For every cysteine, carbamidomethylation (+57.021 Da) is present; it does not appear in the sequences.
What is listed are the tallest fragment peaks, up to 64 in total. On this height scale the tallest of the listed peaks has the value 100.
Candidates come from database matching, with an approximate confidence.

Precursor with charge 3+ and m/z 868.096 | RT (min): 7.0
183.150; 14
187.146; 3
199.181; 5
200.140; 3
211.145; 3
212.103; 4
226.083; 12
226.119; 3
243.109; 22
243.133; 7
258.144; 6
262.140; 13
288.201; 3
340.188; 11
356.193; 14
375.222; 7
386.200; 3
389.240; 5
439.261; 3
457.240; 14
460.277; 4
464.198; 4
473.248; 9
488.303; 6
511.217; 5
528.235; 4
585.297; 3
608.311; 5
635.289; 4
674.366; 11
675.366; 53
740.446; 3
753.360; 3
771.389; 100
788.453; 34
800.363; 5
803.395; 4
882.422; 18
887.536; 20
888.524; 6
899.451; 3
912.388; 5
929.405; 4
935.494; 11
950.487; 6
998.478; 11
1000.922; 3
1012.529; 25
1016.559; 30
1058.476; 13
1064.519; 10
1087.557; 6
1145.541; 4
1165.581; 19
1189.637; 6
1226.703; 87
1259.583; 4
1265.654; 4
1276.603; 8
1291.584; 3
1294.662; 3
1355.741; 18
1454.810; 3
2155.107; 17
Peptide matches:
  INTQQIQNFM(+15.99)ENIIQPPISDDK 90%
Modified residues: oxidation on M10 | Calculated monoisotopic mass: 2601.2745 Da | Explained intensity: 29% | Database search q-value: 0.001 | Precursor neutral mass: 2601.266 Da | Order not fixed by the main ion series: I1-Q4, I6-F9, M10-I13, P16-I18, S19-D20, D21-K22
Labelled peaks:
771.389 y7
1012.529 y9
882.422 y8-NH3
356.193 internal-IQN
457.240 b4
262.140 y2
1064.519 y18-H2O^2
1087.557 b9
464.198 y4
386.200 y7^2
899.451 y8
585.297 b5
200.140 a2

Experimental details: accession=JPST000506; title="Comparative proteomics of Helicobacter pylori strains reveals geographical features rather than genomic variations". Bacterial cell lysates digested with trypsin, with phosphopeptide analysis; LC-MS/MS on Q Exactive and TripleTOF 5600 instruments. The sample: organism: Helicobacter pylori. The digestion used trypsin.